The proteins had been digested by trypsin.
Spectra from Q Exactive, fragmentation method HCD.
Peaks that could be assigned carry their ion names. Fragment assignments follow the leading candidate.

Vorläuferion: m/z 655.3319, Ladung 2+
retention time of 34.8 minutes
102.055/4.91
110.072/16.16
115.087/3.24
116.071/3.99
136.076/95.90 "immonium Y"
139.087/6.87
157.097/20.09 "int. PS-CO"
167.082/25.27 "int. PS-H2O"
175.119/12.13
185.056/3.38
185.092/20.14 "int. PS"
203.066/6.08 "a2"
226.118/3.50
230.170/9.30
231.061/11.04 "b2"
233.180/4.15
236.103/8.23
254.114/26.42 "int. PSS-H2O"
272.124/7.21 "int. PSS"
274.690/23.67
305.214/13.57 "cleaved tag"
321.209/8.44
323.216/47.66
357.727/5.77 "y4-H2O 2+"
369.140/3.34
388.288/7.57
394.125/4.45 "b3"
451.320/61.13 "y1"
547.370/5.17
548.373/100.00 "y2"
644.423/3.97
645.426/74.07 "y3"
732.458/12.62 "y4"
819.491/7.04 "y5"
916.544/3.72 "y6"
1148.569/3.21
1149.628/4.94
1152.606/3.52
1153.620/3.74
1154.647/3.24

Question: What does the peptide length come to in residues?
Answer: 9 residues long.

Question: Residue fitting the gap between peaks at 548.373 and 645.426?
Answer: Difference 97.053, in line with proline (P) (residue mass 97.053).

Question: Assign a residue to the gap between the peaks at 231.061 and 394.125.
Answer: The two peaks differ by 163.064; this matches tyrosine (Y), residue mass 163.063.

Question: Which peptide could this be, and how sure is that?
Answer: DDYPSSPPK[TMTpro]
ID confidence: confident, 99%
Also possible: none found

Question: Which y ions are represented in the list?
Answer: y1, y2, y3, y4, y5 and y6.

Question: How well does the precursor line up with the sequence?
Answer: The error is -2.3 ppm, given a calculated m/z of 655.3334.